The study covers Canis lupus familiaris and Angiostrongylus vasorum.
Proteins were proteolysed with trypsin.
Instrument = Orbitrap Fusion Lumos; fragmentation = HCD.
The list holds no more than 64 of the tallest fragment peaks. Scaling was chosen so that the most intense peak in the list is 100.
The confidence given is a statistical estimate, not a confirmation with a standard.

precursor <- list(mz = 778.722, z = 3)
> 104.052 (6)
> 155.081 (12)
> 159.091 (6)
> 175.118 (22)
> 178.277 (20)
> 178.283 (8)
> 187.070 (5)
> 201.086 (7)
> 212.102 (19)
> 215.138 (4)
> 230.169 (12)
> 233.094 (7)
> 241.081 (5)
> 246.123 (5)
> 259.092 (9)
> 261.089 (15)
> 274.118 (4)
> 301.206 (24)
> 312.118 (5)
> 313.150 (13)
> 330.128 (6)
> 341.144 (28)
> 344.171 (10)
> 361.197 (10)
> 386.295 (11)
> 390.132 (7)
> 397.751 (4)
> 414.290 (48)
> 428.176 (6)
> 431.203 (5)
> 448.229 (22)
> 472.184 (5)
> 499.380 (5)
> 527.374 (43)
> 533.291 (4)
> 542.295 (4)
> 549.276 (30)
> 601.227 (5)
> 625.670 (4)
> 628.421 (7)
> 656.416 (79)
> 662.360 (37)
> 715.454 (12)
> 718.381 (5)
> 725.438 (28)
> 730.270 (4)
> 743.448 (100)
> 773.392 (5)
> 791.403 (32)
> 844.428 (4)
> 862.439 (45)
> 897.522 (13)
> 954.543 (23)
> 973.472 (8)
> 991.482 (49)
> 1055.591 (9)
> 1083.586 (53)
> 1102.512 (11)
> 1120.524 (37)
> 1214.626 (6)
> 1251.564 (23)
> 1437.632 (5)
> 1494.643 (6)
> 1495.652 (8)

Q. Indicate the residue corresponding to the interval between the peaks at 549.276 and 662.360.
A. The difference is 113.084, which corresponds to leucine or isoleucine (L/I), residue mass 113.084.

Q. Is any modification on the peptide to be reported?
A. Yes. To report: a TMT 6/10/11-plex tag on the N-terminus.

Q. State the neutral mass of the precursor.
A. Result 2333.144 Da; calc: (m/z − 1.00728) × 3.

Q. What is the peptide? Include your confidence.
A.
1) [+229.1629]-AIIESPGGEMEEAELTSWR, 99%

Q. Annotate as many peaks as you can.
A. 175.12 is y1 | 361.20 is y2 | 448.23 is y3 | 549.28 is y4 | 662.36 is y5 | 791.40 is y6 | 862.44 is y7 | 991.48 is y8 | 1120.52 is y9 | 1251.56 is y10 | 1437.63 is y12 | 1494.64 is y13 | 301.21 is b1 | 414.29 is b2 | 527.37 is b3 | 656.42 is b4 | 743.45 is b5 | 897.52 is b7 | 954.54 is b8 | 1083.59 is b9 | 1214.63 is b10 | 344.17 is y2-NH3 | 431.20 is y3-NH3 | 773.39 is y6-H2O | 844.43 is y7-H2O | 973.47 is y8-H2O | 1102.51 is y9-H2O | 725.44 is b5-H2O | 386.30 is a2 | 499.38 is a3 | 628.42 is a4 | 715.45 is a5 | 1055.59 is a9 | 155.08 is int PG | 187.07 is int GE | 201.09 is int EA | 212.10 is int PGG | 215.14 is int LT | 233.09 is int EM-CO | 241.08 is int EE-H2O | 246.12 is int SW-CO | 259.09 is int EE | 261.09 is int EM | 274.12 is int SW | 312.12 is int EEA-H2O | 330.13 is int EEA | 341.14 is int PGGE | 390.13 is int EME | 472.18 is int PGGEM | 601.23 is int PGGEME | 104.05 is M immonium | 159.09 is W immonium | 230.17 is tag ion | 1495.65 is y13 13C

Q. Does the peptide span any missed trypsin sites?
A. Missed sites: 0.

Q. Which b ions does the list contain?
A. b1, b2, b3, b4, b5, b7, b8, b9 and b10.